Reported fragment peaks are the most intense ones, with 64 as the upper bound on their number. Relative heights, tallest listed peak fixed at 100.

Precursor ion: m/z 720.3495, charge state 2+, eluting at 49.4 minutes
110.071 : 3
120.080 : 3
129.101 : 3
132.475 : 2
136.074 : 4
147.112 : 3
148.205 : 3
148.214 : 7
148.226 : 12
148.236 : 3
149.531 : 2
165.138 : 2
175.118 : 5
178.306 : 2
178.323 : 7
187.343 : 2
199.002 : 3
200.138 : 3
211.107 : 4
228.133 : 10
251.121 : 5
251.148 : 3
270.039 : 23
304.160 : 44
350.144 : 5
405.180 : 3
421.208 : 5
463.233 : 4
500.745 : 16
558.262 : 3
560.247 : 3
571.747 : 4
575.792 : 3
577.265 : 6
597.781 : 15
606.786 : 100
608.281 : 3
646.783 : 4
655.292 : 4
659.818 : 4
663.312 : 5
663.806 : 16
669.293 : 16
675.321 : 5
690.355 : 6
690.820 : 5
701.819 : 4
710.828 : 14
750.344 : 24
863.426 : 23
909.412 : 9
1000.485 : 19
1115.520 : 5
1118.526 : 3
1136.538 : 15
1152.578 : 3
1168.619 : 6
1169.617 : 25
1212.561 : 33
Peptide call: LNPDHLSMLDER (very strong, 99%)
PTMs: none
Elemental formula: C60H98N18O21S
Precursor error: -2.1 ppm
Cleavages seen: 9 of 11
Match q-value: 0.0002
Measured neutral mass: 1438.684 Da
Ions assigned: 175.118 (y1); 304.160 (y2); 663.312 (y5); 750.344 (y6); 863.426 (y7); 1000.485 (y8); 500.745 (y8++); 1115.520 (y9); 558.262 (y9++); 1212.561 (y10); 606.786 (y10++); 663.806 (y11++); 228.133 (b2); 690.355 (b6); 1136.538 (b10); 597.781 (y10-H2O++); 655.292 (y11-NH3++); 211.107 (b2-NH3); 560.247 (b5-NH3); 1118.526 (b10-H2O); 200.138 (a2); 251.148 (internal HL); 350.144 (internal PDH); 110.071 (Imm-H)

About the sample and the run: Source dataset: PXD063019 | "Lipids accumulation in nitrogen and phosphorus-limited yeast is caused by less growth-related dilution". The study covers Yarrowia lipolytica and Rhodotorula toruloides. Recorded for this sample: strain: IFO0880; material: cells; method: label-free data-dependent acquisition, Orbitrap Fusion Lumos. The protein sample was treated with trypsin for digestion. The method of fragmentation was HCD.